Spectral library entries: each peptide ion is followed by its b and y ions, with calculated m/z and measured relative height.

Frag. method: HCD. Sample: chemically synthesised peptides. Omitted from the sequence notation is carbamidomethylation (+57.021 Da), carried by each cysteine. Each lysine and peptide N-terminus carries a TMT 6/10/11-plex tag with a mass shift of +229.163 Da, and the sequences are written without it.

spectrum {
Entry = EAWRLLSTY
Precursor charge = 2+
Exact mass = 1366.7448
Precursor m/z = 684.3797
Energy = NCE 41
MZ Height assignment
182.081 378 y1
283.129 333 y2
359.213 600 b1
370.161 44 y3
386.719 733 b4^2
430.250 1000 b2
443.261 133 b5^2
499.803 89 b6^2
543.319 133 b7^2
593.843 178 b8^2
616.329 711 b3
752.430 89 y6
772.430 67 b4
885.514 67 b5
938.509 111 y7
998.598 22 b6
1009.547 511 y8
}

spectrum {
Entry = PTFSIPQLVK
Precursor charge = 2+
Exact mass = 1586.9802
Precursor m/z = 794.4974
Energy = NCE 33
MZ Height assignment
376.276 480 y1
428.271 120 b2
475.344 150 y2
575.339 140 b3
588.428 90 y3
662.371 380 b4
716.487 30 y4
775.455 610 b5
813.540 1000 y5
872.508 20 b6
926.624 50 y6
1000.567 60 b7
1013.656 90 y7
1113.651 60 b8
1160.724 40 y8
1212.719 80 b9
1261.772 30 y9
}

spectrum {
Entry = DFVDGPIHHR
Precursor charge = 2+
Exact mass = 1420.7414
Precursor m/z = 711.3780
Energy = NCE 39
MZ Height assignment
175.119 420 y1
312.178 120 y2
345.197 390 b1
449.237 70 y3
492.266 230 b2
591.334 100 b3
659.374 50 y5
706.361 680 b4
716.395 1000 y6
763.382 150 b5
831.422 50 y7
860.435 80 b6
930.490 50 y8
973.519 220 b7
1077.559 90 y9
1110.578 100 b8
1247.637 60 b9
}

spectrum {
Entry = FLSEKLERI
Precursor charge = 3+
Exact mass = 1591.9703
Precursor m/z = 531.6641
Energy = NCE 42
MZ Height assignment
132.102 50 y1
288.203 240 y2
377.239 340 b1
417.246 80 y3
444.297 80 y5^2
490.323 210 b2
508.819 10 y6^2
530.330 60 y4
532.331 1000 b5^2
552.335 240 y7^2
577.355 150 b3
588.873 280 b6^2
608.877 190 y8^2
653.395 480 b7^2
706.397 170 b4
731.445 20 b8^2
1103.662 40 y7
1216.746 20 y8
}

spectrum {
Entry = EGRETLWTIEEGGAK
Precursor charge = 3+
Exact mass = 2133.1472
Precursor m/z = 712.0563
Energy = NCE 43
MZ Height assignment
224.160 40 y2^2
286.671 200 b3^2
351.193 130 b4^2
359.213 260 b1
376.276 1000 y1
401.716 250 b5^2
416.234 120 b2
447.313 300 y2
458.258 210 b6^2
466.766 10 y7^2
504.334 300 y3
551.298 260 b7^2
561.356 840 y4
572.335 70 b3
601.822 310 b8^2
658.364 80 b9^2
690.398 380 y5
701.378 70 b4
722.885 130 b10^2
787.407 60 b11^2
802.426 120 b5
815.917 20 b12^2
819.441 330 y6
915.510 120 b6
932.525 100 y7
1033.573 60 y8
1101.589 50 b7
1202.637 60 b8
1219.652 20 y9
}

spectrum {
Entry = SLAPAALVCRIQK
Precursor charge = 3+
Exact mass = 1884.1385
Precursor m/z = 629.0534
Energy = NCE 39
MZ Height assignment
317.202 660 b1
376.276 570 y1
387.263 100 y4^2
430.286 750 b2
467.279 30 y5^2
501.323 1000 b3
504.334 450 y2
516.813 50 y6^2
573.355 50 y7^2
598.376 50 b4
608.873 50 y8^2
617.418 410 y3
634.871 180 b10^2
644.392 50 y9^2
669.413 320 b5
691.413 30 b11^2
692.918 940 y10^2
728.437 390 y11^2
740.450 640 b6
755.442 70 b12^2
773.519 20 y4
784.979 210 y12^2
853.534 310 b7
933.550 50 y5
952.603 90 b8
1032.619 40 y6
1145.703 30 y7
1216.740 40 y8
1287.777 30 y9
1384.830 150 y10
1455.867 20 y11
}

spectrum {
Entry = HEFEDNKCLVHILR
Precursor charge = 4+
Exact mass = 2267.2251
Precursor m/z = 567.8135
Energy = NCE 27
MZ Height assignment
269.677 600 y4^2
386.695 200 b4^2
401.287 400 y3
444.208 200 b5^2
453.575 600 b7^3
461.281 400 y9^3
496.272 200 b2
506.919 800 b8^3
538.346 1000 y4
544.613 400 b9^3
623.322 400 b11^3
637.414 600 y5
679.859 200 b7^2
759.874 200 b8^2
816.416 200 b9^2
865.950 200 b10^2
}

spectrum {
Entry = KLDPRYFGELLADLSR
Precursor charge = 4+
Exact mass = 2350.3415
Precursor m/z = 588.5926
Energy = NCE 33
MZ Height assignment
175.119 20 y1
375.235 80 y3
408.273 1000 b3^2
490.262 20 y4
522.301 30 b9^3
559.996 40 b10^3
561.299 50 y5
597.690 30 b11^3
621.370 10 b12^3
659.712 80 b13^3
674.383 20 y6
768.912 600 y13^2
782.948 20 b9^2
787.467 10 y7
815.539 20 b3
839.490 20 b10^2
}